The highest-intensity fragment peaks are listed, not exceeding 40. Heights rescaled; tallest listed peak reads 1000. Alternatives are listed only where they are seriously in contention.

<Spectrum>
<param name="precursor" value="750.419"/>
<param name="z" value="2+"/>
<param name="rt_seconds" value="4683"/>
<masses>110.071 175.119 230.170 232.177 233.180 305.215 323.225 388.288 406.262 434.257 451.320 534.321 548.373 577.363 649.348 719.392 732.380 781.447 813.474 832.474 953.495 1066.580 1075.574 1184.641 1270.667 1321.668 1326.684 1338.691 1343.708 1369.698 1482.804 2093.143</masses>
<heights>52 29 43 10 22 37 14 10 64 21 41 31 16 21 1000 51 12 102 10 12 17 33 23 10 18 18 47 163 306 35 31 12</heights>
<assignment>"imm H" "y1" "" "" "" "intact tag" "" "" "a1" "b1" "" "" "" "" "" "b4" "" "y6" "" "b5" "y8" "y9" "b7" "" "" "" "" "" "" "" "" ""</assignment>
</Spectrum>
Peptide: [TMTpro]-EIGDLWGHLR (0.99)
Elemental formula: C62[13C]7H107N17[15N]2O18
Monoisotopic mass: 1498.8217 Da
Observed mass: 1498.823 Da
Residues whose order the peaks leave open: G3-D4, W6-G7, H8-L9

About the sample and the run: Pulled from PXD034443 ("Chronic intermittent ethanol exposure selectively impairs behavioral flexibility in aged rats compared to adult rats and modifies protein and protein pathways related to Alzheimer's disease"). The sample was prepared from Rattus norvegicus. Experimental condition: material: hippocampus; time: young adult (8 weeks old at start); tmt mix: ethanol gavage and water gavage rats; fraction: 6. The sample was digested using trypsin. Recorded on Q Exactive HF.